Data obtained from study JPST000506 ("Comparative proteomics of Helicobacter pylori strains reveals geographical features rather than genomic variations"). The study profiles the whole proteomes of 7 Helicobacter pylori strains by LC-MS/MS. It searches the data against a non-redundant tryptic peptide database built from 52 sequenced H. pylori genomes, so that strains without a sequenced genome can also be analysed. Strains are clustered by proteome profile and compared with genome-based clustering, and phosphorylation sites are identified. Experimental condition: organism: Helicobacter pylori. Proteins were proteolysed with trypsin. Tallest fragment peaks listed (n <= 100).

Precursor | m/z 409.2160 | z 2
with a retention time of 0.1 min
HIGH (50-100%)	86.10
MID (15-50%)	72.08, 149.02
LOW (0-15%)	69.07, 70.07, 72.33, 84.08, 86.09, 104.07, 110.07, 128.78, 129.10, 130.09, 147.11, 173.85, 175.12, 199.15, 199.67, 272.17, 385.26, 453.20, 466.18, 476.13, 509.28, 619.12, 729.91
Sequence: IGM(+15.99)DLPR (highly likely)
Cleavages seen: 3 of 6 | From protein: Carbamoyl phosphate synthase large chain (carB, A0A7K1P1C1) | Position in protein: 137-143 | Measured neutral mass: 816.417 Da
Fragment annotation: 70.07 [immonium P], 86.10 [immonium L/I], 175.12 [y1], 272.17 [y2], 385.26 [y3]